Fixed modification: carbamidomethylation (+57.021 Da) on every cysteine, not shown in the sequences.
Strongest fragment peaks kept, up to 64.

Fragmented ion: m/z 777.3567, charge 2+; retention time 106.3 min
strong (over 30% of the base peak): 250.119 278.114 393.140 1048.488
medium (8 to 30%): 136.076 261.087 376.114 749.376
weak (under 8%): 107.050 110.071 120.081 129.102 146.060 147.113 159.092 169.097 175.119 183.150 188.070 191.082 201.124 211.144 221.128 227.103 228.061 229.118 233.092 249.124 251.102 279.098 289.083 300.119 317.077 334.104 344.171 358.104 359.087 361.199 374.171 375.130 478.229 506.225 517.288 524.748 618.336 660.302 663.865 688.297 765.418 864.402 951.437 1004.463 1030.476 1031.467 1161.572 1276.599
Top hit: NYDIPSDMTGVWR
Estimated probability: 0.99
Formula: C68H100N18O22S
Precursor mass error: +0.5 ppm
Intensity explained: 88%
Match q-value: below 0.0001
Protein: Chloride intracellular channel protein (clic5b, A0A8P4KMX3)
Taxon: Dicentrarchus labrax
Residues whose order the peaks leave open: N1-Y2, G10-V11
Assigned peaks:
  175.119 y1
  361.199 y2
  517.288 y4
  618.336 y5
  749.376 y6
  864.402 y7
  951.437 y8
  1048.488 y9
  524.748 y9^2
  1161.572 y10
  1276.599 y11
  278.114 b2
  393.140 b3
  506.225 b4
  344.171 y2-NH3
  1030.476 y9-H2O
  1031.467 y9-NH3
  261.087 b2-NH3
  375.130 b3-H2O
  376.114 b3-NH3
  250.119 a2
  478.229 a4
  183.150 int(IP-CO)
  201.124 int(DI-CO)
  211.144 int(IP)
  229.118 int(DI)
  251.102 int(YD-CO)
  279.098 int(YD)
  300.119 int(PSD)
  136.076 imm. Y
  159.092 imm. W

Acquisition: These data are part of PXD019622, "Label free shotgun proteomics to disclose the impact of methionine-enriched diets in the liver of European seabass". The origin of the sample is Dicentrarchus labrax. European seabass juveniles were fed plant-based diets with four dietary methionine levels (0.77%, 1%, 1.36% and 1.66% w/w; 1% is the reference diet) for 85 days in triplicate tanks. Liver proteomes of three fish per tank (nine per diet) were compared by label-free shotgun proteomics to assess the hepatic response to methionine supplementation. Sample conditions: material: liver; time: 85 days of feeding. Proteins were proteolysed with trypsin. Spectra from Q Exactive.